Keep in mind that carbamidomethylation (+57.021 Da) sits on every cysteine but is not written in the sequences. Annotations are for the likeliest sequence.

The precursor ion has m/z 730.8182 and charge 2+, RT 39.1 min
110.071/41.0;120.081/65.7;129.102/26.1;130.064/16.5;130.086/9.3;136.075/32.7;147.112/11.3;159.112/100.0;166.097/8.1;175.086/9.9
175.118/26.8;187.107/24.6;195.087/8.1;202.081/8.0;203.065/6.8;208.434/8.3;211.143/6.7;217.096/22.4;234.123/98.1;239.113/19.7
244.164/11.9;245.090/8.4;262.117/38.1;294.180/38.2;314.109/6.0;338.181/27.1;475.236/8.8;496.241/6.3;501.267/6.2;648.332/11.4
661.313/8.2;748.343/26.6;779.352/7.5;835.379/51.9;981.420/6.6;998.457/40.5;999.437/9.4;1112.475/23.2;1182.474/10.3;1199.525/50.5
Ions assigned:
- y1+, 175.118
- y2+, 338.181
- y3+, 475.236
- y4+, 661.313
- y5+, 748.343
- y6+, 835.379
- y7+, 998.457
- y8+, 1112.475
- y9+, 1199.525
- b2+, 262.117
- y7-NH3+, 981.420
- y9-NH3+, 1182.474
- b2-NH3+, 245.090
- a2+, 234.123
- int. SN, 202.081
- imm(H), 110.071
- imm(F), 120.081
- imm(Y), 136.075
Match: NFSNYSSWHYR
Confidence in the match: 99%
Modified residues: none; Calculated mass: 1459.6269 Da; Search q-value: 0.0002; Source protein: Geranylgeranyl transferase type-2 subunit alpha (RABGGTA, Q92696); Residues: 174-184; Measured neutral mass: 1459.622 Da

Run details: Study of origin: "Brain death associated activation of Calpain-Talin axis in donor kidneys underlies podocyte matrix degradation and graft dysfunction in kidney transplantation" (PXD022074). The sample comes from Homo sapiens. Experimental condition: run type: fraction series; material: kidney cortex biopsy, pooled; fraction: gel slice 12. Proteolysis: trypsin. The data come from Q Exactive HF.